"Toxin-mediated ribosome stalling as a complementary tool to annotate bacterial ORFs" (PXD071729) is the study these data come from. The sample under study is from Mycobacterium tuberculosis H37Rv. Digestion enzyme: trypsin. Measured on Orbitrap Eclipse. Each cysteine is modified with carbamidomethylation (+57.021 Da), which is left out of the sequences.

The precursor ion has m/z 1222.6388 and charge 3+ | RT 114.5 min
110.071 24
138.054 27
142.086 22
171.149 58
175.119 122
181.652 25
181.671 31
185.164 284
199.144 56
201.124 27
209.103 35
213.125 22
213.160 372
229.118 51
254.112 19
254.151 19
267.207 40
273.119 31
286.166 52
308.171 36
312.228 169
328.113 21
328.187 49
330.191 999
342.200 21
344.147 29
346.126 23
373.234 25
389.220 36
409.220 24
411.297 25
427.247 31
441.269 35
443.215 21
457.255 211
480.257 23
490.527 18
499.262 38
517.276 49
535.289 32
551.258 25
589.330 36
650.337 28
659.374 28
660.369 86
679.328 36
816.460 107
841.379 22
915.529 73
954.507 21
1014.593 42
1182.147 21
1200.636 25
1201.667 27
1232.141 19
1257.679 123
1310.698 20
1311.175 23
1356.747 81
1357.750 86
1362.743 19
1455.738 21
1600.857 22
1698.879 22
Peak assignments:
  175.119 y1
  389.220 y3
  589.330 y5
  660.369 y6
  816.460 y8
  915.529 y9
  1014.593 y10
  1257.679 y13
  1356.747 y14
  1698.879 y17
  1311.175 y27^2
  1455.738 y30^2
  213.160 b2
  312.228 b3
  411.297 b4
  273.119 y2-17
  286.166 y5-18^2
  185.164 a2
  171.149 internal-VV-28
  199.144 internal-VV
  201.124 internal-TV
  209.103 internal-HA
  229.118 internal-VE
  308.171 internal-AVH
  328.113 internal-EDT-18
  328.187 internal-VVE
  344.147 internal-VED
  346.126 internal-EDT
  409.220 internal-TAVH
  441.269 internal-LVVE
  443.215 internal-VVED
  110.071 H immonium
  1357.750 y14 M+1
Possible sequences: {"VLVVEDTSTTGN(+0.98)SALTAVHAVQDVGGEVVGVATVVDR": "uncertain, 40%", "VLVVEDTSTTGNSALTAVHAVQ(+0.98)DVGGEVVGVATVVDR": "outside chance, 25%", "VLVVEDTSTTGNSALTAVHAVQDVGGEVVGVATVVDR isolated at M+1": "outside chance, 20%"}
Protein: Orotate phosphoribosyltransferase (pyrE, P9WHK9)
Location: 116-152
Taxon: Mycobacterium tuberculosis
Observed mass: 3664.895 Da